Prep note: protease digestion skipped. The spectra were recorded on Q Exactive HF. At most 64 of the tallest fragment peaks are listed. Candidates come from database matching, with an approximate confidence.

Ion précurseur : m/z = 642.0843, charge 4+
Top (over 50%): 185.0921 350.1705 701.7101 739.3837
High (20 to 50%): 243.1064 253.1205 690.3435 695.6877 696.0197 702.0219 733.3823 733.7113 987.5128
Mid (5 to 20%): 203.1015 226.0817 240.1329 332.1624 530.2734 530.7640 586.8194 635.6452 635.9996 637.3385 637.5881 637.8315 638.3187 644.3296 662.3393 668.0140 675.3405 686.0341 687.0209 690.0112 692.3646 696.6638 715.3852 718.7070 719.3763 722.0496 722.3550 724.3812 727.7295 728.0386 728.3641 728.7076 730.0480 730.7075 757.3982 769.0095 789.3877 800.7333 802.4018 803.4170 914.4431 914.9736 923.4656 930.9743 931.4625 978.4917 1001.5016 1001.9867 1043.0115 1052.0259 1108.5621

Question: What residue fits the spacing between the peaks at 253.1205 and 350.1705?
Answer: The spacing of 97.0500 matches proline (P), whose residue mass is 97.0528.

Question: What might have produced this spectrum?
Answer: NQKESSKEKIQKSKGDDATLPSF 99%

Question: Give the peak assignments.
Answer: 253.1205 is y2 +SF, 350.1705 is y3 +P, 243.1064 is b2 +NQ, 802.4018 is b7, 931.4625 is b8 +E, 530.2734 is b9^2 +K, 586.8194 is b10^2 +I, 644.3296 is b17^3, 1001.5016 is b18^2 +A, 668.0140 is b18^3, 1052.0259 is b19^2 +T, 701.7101 is b19^3, 1108.5621 is b20^2 +L, 739.3837 is b20^3, 800.7333 is b22^3 +PS, 332.1624 is y3-18, 226.0817 is b2-17, 914.4431 is b8-17, 1043.0115 is b19-18^2, 637.5881 is p-18^4, 637.8315 is p-17^4, 185.0921 is int. PS, 803.4170 is b7 13C, 1001.9867 is b18^2 13C

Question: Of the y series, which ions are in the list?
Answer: y2 and y3.